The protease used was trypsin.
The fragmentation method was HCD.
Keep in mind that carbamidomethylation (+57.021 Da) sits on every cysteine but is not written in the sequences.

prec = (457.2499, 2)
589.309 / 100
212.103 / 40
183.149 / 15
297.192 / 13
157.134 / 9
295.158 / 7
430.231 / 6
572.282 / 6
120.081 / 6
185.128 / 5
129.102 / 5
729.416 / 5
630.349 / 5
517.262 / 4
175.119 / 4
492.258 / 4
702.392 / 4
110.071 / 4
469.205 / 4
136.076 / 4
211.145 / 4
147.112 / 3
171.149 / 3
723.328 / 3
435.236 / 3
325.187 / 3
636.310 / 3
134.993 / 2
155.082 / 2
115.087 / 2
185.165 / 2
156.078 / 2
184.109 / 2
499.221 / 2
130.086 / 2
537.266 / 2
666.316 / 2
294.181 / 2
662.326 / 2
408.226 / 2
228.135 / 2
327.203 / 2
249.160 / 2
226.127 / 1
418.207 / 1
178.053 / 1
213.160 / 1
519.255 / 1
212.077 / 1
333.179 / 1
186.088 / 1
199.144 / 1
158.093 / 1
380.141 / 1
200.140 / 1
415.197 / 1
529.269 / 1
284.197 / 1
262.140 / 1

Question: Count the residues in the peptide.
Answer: 9 residues long.

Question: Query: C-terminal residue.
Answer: R, that is, arginine.

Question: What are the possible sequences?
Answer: {"GGPLPGPYR": "99%"}

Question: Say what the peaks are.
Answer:
589.309: y5
212.103: b3
183.149: int(PL-CO)
297.192: a4
295.158: y5(2+)
572.282: y5-NH3
175.119: y1
492.258: y4
702.392: y6
136.076: imm Y
211.145: int(PL)
435.236: y3
325.187: b4
155.082: int(GP)
184.109: a3
418.207: y3-NH3
158.093: y1-NH3
415.197: int(PGPY)

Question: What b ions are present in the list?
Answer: b3 and b4.